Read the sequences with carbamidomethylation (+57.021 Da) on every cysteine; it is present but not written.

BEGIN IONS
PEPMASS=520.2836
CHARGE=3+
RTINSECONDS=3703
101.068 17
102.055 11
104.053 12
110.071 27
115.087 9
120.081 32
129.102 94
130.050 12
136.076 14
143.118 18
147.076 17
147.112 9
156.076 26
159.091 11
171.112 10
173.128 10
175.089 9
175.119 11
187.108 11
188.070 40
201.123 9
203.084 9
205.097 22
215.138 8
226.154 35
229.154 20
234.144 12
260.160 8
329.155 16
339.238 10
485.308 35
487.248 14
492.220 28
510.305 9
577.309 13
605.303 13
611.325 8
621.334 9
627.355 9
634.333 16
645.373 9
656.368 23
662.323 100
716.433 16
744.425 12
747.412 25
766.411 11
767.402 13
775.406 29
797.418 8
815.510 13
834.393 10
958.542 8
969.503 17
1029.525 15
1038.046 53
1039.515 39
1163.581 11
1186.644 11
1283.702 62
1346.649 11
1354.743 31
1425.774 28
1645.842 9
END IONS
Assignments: 147.076 -> y1+ +Q, 260.160 -> y2+ +L, 485.308 -> y4+ +PK, 656.368 -> y6+ +GN, 329.155 -> b3+ +RGD, 492.220 -> b4+ +Y, 605.303 -> b5+ +I, 662.323 -> b6+ +G, 775.406 -> b7+ +L, 130.050 -> y1-NH3+, 767.402 -> y7-NH3+, 156.076 -> b3-H2O++, 577.309 -> a5+, 747.412 -> a7+, 339.238 -> PKL internal, 136.076 -> immonium Y
Top hit: RGDYIGLQGNPKLQ
Estimated confidence: 0.99
PTMs: none; Error: +1.7 ppm; Matched intensity: 30%; Backbone bonds with an ion: 9 of 13; Source protein: Unconventional myosin-Ia (Myo1a, O88329); Protein positions: 870-883; Species: Mus musculus; Residues the ladder does not order: R1-D3, G9-N10, P11-K12

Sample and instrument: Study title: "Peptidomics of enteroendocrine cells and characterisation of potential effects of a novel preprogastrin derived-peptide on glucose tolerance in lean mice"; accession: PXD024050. Species of origin: Mus musculus. There was no protease digestion in this experiment. Measured on Q Exactive.